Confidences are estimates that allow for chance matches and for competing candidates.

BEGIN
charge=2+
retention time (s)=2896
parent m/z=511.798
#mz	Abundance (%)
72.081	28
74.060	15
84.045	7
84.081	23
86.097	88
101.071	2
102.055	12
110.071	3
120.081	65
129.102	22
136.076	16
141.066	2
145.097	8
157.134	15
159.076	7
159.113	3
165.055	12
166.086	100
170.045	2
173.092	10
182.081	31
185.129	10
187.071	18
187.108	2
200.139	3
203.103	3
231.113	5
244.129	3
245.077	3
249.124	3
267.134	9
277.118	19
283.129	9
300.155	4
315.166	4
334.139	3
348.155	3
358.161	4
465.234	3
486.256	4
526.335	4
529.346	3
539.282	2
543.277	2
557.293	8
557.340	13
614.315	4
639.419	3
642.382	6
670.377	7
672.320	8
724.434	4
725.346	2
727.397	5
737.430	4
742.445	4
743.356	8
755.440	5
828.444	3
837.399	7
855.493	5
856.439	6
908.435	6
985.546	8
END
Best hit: TAIKIQSVY
Conf.: near certain
Modifications: none; Intensity explained: 34%; Bonds covered: 4 of 8; Protein: Abnormal spindle-like microcephaly-associated protein (ASPM, Q8IZT6); Position in protein: 2096-2104; Organism: Homo sapiens; Precursor neutral mass: 1021.581 Da; Order taken from the database: T1-A2, K4-S7
Assigned peaks:
72.08,imm V
74.06,a1
84.05,imm Q-NH3
84.08,imm K-NH3
86.10,imm L/I
101.07,imm Q
136.08,imm Y
145.10,a2
173.09,b2
182.08,y1
315.17,int QSV
724.43,b7-H2O
737.43,y6
742.45,b7
Apparently also in the isolation window: IAKDEIGEF/2 at m/z 511.26, with y1 166.09, b2 185.13, y4 465.23, b5 557.29, b6 670.38, b7 727.40, y7 837.40, b8 856.44, y8 908.44

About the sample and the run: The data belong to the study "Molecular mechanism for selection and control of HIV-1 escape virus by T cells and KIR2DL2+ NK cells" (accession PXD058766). Species listed for the study: Homo sapiens and Human immunodeficiency virus 1. Experimental condition: strain: CD4.221-C*12:02; material: B lymphoblastoid cells; treatment: HIV-1 NL4-3 PolV472A infection; genotype: virus Pol V472A mutant; time: 3 days post infection; extract: HLA class I peptides (W6/32 immunoprecipitation); fraction: even fraction pool. Protease treatment was omitted before the peptides were measured. Acquisition instrument: Q Exactive HF.